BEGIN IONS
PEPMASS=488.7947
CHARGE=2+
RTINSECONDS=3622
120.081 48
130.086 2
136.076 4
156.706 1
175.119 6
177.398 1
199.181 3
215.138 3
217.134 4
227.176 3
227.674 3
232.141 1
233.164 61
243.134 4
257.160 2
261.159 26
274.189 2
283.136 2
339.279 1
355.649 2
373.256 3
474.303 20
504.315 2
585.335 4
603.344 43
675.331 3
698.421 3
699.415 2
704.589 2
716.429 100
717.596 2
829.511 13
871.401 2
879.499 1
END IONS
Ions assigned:
175.119: y1
274.189: y2
373.256: y3
474.303: y4
603.344: y5
716.429: y6
829.511: y7
261.159: b2
257.160: y2-NH3
585.335: y5-H2O
698.421: y6-H2O
233.164: a2
199.181: internal-LL-CO
215.138: internal-LE-CO
227.176: internal-LL
243.134: internal-LE
120.081: immonium F
Sequence: FLLETVVR
Probability: 0.99
Molecular formula: C46H77N11O12; Monoisotopic mass: 975.5753 Da; Share of listed intensity explained: 91%; Cleavages seen: 7 of 7; Taxon: Homo sapiens; Neutral mass: 975.575 Da; Residues whose order the peaks leave open: none

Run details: The sample was prepared from Homo sapiens. Proteomic analysis of colon biopsy tissue from ulcerative colitis patients, comparing responders and non-responders to infliximab, and severe versus mild disease without infliximab history. The aim is to identify candidate drug targets and predictors of non-response to infliximab. The sample was digested using trypsin. The instrument was Orbitrap Exploris 480, and the fragmentation method was HCD.